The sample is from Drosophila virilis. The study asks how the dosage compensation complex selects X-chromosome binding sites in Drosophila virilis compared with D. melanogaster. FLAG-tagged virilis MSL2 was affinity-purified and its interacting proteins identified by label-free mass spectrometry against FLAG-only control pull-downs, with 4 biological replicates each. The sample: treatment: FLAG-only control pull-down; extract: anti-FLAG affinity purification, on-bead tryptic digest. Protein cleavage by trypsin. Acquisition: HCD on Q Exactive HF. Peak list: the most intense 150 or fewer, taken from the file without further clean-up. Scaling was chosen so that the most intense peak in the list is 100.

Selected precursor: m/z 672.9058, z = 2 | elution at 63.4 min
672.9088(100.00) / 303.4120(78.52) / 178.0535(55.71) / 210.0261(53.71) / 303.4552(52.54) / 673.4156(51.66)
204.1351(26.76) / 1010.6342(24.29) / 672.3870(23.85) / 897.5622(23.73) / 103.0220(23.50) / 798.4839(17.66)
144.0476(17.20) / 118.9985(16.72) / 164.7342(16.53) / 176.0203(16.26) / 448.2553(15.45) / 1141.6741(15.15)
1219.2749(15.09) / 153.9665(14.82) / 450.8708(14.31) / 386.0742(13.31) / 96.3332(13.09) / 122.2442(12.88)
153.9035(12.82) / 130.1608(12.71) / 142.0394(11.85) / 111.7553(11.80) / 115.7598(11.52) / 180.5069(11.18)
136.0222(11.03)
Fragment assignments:
y2	204.14
y4	448.26
b8	798.48
b9	897.56
b10	1010.63
b11	1141.67
prec(2+)	672.91
prec(2+) M+1	673.42
Interpretation: TSLRGLAVVLMGK, 0.90
Mods: none; Intensity explained: 35%; Cleavages seen: 4 of 12; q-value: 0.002; Source protein: 60S acidic ribosomal protein P0 (Dvir\GJ13582, B4LE06); Location: 45-57; Observed mass: 1343.797 Da